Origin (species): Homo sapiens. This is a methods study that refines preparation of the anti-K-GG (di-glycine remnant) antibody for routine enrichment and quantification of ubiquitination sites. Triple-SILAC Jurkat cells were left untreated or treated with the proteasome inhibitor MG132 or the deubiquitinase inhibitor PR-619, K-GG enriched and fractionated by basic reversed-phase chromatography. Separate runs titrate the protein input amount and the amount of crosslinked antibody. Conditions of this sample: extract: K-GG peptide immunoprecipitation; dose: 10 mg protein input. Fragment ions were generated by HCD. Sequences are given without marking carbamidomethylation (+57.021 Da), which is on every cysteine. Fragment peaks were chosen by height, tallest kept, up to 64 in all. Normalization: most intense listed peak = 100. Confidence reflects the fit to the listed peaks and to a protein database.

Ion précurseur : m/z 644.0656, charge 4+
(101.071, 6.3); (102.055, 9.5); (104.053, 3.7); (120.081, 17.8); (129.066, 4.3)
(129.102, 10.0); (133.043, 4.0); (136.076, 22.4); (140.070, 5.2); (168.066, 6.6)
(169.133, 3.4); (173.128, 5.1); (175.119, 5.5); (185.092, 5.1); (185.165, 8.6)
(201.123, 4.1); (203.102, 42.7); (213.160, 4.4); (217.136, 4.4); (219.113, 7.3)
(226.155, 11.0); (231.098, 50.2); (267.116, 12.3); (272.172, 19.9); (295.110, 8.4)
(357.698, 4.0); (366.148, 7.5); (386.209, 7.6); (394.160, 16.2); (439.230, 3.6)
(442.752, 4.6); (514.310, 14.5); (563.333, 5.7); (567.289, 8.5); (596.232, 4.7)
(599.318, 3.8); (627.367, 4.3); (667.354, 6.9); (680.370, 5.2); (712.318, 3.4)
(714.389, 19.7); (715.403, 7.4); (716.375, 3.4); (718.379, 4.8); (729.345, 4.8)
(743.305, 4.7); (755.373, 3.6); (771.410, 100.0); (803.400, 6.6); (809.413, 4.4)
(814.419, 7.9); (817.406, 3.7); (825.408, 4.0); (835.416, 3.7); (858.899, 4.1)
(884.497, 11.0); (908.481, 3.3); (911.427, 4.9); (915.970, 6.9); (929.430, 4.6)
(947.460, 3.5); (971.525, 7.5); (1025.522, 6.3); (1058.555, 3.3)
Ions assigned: y3 +PRN (386.21) | y4 +K (514.31) | y6 +AE (714.39) | y6++ (357.70) | y7 +G (771.41) | y8 +I (884.50) | y8++ (442.75) | y9 +S (971.53) | y10 +S (1058.56) | y15++ (803.40) | y17++ +PK (915.97) | b2 +TE (231.10) | b3 +Y (394.16) | b5 +MA (596.23) | b6 +F (743.31) | a2 (203.10) | internal GA-CO (101.07) | internal GA (129.07) | internal SI-CO (173.13) | internal SI (201.12) | internal AF (219.11) | internal PK (226.16) | internal YM-CO (267.12) | internal YM (295.11) | internal YMA (366.15) | internal PKPFE (599.32) | immonium E (102.06) | immonium M (104.05) | immonium F (120.08) | immonium Y (136.08)
Peptide: TEYMAFPKPFESSSSIGAEKPRN (confidence 99%)
Elemental formula: C114H173N29O37S | Error: +2.5 ppm | Order not shown by the fragments: T1-E2, M4-A5, P7-K8, P9-S13, A18-E19, P21-N23